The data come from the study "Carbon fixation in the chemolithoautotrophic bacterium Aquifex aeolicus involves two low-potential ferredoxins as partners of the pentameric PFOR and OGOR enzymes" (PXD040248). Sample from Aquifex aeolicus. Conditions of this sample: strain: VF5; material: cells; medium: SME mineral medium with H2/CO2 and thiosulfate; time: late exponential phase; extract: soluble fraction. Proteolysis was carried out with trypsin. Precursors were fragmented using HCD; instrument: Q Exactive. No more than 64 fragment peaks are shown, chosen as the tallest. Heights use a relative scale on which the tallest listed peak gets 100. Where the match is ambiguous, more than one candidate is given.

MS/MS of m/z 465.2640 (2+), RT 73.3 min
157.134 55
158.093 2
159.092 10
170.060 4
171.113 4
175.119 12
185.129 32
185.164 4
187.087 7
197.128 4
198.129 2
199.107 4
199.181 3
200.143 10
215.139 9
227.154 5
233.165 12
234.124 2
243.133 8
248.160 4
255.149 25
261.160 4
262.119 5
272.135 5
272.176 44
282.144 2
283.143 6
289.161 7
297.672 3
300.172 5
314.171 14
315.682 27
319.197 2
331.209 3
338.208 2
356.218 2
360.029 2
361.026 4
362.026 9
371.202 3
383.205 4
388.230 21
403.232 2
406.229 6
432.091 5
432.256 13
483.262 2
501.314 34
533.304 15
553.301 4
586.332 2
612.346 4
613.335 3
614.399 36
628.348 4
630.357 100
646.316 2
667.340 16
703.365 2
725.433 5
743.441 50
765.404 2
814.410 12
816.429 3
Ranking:
- WLPTTVGR [99%]
Modified residues: none; Chemical formula: C43H68N12O11; Mass error: +0.4 ppm; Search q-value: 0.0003; From protein: Hydrogenase large subunit (mbhL1, O66895); Location: 475-482; Organism: Aquifex aeolicus; Neutral mass: 928.513 Da
Fragment annotation: 158.093 y1-NH3 | 159.092 immonium W | 171.113 PT-CO internal | 175.119 y1 | 199.107 PT internal | 272.176 a2 | 300.172 b2 | 315.682 y6++ | 331.209 y3 | 432.256 y4 | 533.304 y5 | 612.346 y6-H2O | 613.335 y6-NH3 | 630.357 y6 | 725.433 y7-H2O | 743.441 y7
Probably mixed in: IFNFSATK/2 at m/z 464.25, with 248.160 y2 | 261.160 b2 | 319.197 y3 | 406.229 y4 | 553.301 y5 | 667.340 y6 | 814.410 y7